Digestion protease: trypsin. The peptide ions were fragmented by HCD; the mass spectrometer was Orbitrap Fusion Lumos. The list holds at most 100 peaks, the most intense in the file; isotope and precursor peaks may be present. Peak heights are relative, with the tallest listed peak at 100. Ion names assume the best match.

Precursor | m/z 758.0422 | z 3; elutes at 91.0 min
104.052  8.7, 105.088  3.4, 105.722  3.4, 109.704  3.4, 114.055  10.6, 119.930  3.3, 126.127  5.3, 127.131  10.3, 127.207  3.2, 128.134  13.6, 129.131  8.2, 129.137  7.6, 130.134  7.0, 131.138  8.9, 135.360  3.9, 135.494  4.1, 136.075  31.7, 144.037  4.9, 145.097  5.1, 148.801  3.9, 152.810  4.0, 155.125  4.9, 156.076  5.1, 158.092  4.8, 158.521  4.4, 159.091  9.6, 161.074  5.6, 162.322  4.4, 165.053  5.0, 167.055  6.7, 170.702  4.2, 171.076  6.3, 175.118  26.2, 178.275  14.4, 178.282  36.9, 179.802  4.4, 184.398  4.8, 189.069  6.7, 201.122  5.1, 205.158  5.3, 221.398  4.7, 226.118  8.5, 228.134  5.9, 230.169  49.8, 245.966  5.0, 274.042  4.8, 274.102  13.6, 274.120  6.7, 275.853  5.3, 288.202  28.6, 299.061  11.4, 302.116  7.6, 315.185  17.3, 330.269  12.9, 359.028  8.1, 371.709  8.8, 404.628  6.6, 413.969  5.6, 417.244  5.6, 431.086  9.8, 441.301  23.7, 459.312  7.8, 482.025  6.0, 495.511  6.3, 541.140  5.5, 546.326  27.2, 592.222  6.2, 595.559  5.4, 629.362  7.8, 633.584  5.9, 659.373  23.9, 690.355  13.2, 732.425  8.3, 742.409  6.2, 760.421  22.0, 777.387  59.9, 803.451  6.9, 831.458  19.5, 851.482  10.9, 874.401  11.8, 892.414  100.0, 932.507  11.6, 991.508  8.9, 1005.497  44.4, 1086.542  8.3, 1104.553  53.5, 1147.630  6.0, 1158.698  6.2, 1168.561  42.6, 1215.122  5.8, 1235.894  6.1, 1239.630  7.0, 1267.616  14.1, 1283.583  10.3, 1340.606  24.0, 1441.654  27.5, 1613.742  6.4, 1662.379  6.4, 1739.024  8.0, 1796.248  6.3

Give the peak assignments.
{"175.118": "y1 +R", "288.202": "y2 +L", "417.244": "y3 +E", "690.355": "y5 +SW", "777.387": "y6 +S", "892.414": "y7 +D", "1005.497": "y8 +I", "1168.561": "y9 +Y", "1283.583": "y10 +D", "1340.606": "y11 +G", "1441.654": "y12 +T", "1613.742": "y14 +TA", "114.055": "b1 +[Acetyl]-A", "171.076": "b2 +G", "302.116": "b3 +M", "659.373": "b4 +K[TMT6plex]", "760.421": "b5 +T", "831.458": "b6 +A", "932.507": "b7 +T", "1104.553": "b9 +GD", "1267.616": "b10 +Y", "158.092": "y1-NH3", "874.401": "y7-H2O", "742.409": "b5-H2O", "371.709": "b5-H2O²⁺", "1086.542": "b9-H2O", "274.120": "a3", "732.425": "a5", "161.074": "int. GM-CO", "189.069": "int. GM", "274.102": "int. TGD", "441.301": "int. K[TMT6plex]T-H2O", "459.312": "int. K[TMT6plex]T", "546.326": "int. GMK[TMT6plex]", "104.052": "M immonium", "136.075": "Y immonium", "159.091": "W immonium", "230.169": "cleaved tag", "126.127": "reporter", "127.131": "reporter", "128.134": "reporter", "129.131": "reporter", "129.137": "reporter", "130.134": "reporter", "131.138": "reporter"}

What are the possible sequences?
[Acetyl]-AGMK[TMT6plex]TATGDYIDSSWELR
Confidence: 0.99

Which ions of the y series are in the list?
y1, y2, y3, y5, y6, y7, y8, y9, y10, y11, y12 and y14.